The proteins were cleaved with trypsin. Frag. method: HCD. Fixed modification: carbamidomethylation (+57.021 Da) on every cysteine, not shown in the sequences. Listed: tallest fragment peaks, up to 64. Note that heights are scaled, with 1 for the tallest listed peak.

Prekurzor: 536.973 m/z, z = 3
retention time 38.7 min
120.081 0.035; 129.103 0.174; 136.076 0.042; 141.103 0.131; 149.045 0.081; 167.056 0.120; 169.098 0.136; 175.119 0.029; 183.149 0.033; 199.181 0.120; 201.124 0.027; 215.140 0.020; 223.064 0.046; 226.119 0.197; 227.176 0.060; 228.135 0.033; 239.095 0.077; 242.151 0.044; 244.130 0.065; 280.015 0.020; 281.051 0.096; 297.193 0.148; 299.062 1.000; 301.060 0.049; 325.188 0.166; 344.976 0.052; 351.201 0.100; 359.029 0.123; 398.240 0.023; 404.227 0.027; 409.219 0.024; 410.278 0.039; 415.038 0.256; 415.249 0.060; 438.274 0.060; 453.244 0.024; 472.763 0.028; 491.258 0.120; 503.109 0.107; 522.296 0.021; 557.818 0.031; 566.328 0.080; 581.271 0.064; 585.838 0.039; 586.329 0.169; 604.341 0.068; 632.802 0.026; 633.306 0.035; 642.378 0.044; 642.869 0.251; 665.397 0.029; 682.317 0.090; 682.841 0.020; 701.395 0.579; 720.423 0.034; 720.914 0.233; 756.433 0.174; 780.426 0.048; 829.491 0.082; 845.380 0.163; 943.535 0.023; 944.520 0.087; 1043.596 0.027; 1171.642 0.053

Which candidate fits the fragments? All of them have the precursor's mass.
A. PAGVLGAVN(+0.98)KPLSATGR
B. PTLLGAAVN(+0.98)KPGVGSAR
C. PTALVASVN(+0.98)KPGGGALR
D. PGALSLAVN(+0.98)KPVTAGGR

Chosen: A (PAGVLGAVN(+0.98)KPLSATGR).

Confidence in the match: 99%
Fragment ions: 141.103 (a(2)) | 169.098 (b(2)) | 175.119 (y(1)) | 201.124 (LS internal) | 226.119 (b(3)) | 228.135 (AGV internal) | 242.151 (LGA internal) | 244.130 (N(+0.98)K internal) | 297.193 (a(4)) | 325.188 (b(4)) | 351.201 (y(7)++) | 404.227 (y(4)) | 410.278 (a(5)) | 415.249 (y(8)++) | 438.274 (b(5)) | 472.763 (y(9)++) | 491.258 (y(5)) | 522.296 (y(10)++) | 557.818 (y(11)++) | 566.328 (b(7)) | 586.329 (y(12)++) | 604.341 (y(6)) | 642.869 (y(13)++) | 665.397 (b(8)) | 701.395 (y(7)) | 720.914 (y(15)++) | 756.433 (y(16)++) | 780.426 (b(9)) | 829.491 (y(8)) | 944.520 (y(9)) | 1043.596 (y(10)) | 1171.642 (y(12))